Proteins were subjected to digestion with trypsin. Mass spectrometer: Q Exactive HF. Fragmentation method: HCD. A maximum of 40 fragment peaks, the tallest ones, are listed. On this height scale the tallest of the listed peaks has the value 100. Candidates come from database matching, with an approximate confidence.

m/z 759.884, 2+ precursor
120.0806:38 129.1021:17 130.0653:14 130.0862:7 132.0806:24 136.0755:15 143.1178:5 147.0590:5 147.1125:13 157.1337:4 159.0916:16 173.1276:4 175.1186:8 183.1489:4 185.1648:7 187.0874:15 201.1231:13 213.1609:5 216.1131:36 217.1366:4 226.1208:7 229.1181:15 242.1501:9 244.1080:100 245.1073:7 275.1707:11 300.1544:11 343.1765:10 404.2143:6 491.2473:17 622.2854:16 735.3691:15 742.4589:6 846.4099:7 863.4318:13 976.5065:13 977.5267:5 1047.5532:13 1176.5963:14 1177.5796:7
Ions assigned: 147.1125: y1 +K | 275.1707: y3 +GA | 404.2143: y4 +E | 491.2473: y5 +S | 622.2854: y6 +M | 735.3691: y7 +L | 863.4318: y8 +Q | 976.5065: y9 +L | 1047.5532: y10 +A | 1176.5963: y11 +E | 244.1080: b2 +GW | 343.1765: b3 +V | 129.1021: y1-H2O | 130.0862: y1-NH3 | 201.1231: y2-NH3 | 846.4099: y8-NH3 | 216.1131: a2 | 229.1181: internal VE | 242.1501: internal LQ | 300.1544: internal VEA | 159.0916: W immonium
Best match: GWVEALQLMSEGAK
Reliability: 0.99
Other candidates: n/a
Modifications: none
Formula: C67H107N17O21S
Bond coverage: 11 of 13
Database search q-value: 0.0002
Order not fixed by the main ion series: G1-W2, G12-A13